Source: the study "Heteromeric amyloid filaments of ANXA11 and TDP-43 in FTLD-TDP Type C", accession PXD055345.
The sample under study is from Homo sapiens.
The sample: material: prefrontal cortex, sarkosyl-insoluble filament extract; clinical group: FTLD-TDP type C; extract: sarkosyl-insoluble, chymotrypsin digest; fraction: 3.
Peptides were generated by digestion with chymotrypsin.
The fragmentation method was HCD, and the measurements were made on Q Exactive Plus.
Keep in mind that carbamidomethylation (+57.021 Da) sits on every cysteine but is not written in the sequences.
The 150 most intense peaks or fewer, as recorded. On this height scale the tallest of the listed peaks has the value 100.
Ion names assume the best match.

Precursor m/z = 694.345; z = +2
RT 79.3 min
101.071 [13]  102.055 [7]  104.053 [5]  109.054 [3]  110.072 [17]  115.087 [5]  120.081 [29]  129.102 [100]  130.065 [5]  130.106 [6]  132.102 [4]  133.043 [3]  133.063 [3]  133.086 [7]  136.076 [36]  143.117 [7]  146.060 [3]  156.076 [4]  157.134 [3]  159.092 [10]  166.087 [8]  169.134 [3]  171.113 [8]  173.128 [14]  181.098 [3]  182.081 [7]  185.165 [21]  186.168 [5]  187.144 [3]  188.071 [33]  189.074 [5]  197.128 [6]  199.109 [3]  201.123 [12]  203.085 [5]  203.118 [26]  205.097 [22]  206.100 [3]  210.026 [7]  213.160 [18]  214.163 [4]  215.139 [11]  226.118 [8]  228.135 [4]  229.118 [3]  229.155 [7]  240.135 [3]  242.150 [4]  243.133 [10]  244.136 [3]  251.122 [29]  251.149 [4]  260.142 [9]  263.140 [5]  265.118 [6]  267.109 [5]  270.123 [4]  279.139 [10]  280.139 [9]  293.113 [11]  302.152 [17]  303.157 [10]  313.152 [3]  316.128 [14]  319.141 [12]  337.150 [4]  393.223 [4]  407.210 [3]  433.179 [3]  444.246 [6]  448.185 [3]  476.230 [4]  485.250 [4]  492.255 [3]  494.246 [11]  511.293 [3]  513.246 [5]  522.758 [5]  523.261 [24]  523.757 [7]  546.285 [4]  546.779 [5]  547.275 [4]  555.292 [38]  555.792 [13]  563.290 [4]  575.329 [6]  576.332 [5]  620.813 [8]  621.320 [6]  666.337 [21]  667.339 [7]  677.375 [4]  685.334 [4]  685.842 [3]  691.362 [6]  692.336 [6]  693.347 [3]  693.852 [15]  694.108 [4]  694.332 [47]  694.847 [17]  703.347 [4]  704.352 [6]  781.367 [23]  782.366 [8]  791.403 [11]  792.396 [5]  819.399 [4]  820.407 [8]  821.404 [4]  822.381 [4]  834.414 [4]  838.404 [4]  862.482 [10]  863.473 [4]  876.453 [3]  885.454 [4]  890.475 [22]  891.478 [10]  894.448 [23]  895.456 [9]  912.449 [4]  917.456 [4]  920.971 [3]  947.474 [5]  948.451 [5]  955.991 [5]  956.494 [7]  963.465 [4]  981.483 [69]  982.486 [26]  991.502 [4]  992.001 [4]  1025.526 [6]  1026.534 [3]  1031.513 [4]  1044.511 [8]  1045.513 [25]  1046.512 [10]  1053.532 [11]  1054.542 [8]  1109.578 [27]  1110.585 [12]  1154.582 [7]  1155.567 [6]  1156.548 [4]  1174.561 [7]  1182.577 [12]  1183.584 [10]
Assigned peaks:
- 104.053: immonium M
- 120.081: immonium F
- 133.043: immonium C(cam)
- 166.087: y1
- 251.122: a2
- 393.223: y3
- 407.210: b3
- 433.179: b7-NH3++
- 444.246: internal-KSID
- 476.230: b4-H2O
- 494.246: b4
- 546.285: y9-H2O++
- 546.779: y9-NH3++
- 555.292: y9++
- 555.792: y9++ isotope
- 620.813: y10++
- 621.320: y10++ isotope
- 666.337: y5
- 667.339: y5 isotope
- 781.367: y6
- 782.366: y6 isotope
- 894.448: y7
- 895.456: y7 isotope
- 963.465: y8-H2O
- 981.483: y8
- 982.486: y8 isotope
- 1109.578: y9
- 1110.585: y9 isotope
Sequence: FMKSIDCIRAF - 99%
Modifications: only the fixed ones; Formula: C62H98N16O16S2; Monoisotopic mass: 1386.6788 Da; Cleavages seen: 8 of 10; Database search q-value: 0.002; Protein: X-ray repair cross-complementing protein 5 (XRCC5, P13010); Protein positions: 632-642; Observed mass: 1386.675 Da